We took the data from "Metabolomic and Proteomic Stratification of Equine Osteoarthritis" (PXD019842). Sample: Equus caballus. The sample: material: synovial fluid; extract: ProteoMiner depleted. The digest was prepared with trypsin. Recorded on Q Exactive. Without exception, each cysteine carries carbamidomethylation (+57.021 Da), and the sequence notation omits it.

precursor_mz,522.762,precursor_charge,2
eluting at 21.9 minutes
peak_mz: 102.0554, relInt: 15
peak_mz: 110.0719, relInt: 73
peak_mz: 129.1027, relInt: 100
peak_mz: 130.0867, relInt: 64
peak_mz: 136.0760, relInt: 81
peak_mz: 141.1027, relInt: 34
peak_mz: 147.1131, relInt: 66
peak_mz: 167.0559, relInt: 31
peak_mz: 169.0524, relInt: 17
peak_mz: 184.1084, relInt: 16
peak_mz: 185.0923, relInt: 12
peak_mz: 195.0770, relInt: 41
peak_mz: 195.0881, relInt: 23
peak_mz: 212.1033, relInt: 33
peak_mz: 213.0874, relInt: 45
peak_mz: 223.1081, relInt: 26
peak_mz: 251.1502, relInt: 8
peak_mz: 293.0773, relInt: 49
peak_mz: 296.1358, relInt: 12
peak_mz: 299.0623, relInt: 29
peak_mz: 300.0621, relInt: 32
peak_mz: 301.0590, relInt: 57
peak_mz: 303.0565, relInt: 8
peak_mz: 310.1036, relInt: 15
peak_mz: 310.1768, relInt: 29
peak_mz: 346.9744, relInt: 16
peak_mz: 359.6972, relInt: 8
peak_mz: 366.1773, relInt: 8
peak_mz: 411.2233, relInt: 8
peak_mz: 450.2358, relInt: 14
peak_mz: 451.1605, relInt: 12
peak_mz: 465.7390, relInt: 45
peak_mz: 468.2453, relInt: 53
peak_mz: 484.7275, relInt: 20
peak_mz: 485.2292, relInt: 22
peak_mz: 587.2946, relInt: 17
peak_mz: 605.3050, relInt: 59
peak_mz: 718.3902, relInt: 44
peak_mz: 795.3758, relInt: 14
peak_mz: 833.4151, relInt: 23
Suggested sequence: NPDIHGTYK
Confidence: high, 99%
Molecular formula: C46H69N13O15
Monoisotopic mass: 1043.5036 Da
Explained intensity: 70%
Bonds covered: 8 of 8
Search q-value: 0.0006
Stretches of unproven order: none
Labelled peaks: Imm-H = 110.0719, y1-18 = 129.1027, y1-17 = 130.0867, Imm-Y = 136.0760, y1 = 147.1131, a2 = 184.1084, internal-PD-28 = 185.0923, b2-17 = 195.0770, internal-HG = 195.0881, b2 = 212.1033, internal-PD = 213.0874, internal-IH = 251.1502, internal-HGT = 296.1358, b3-17 = 310.1036, y2 = 310.1768, y6^2 = 359.6972, internal-DIH = 366.1773, y3 = 411.2233, y4-18 = 450.2358, y8^2 = 465.7390, y4 = 468.2453, y5-18 = 587.2946, y5 = 605.3050, y6 = 718.3902, y7 = 833.4151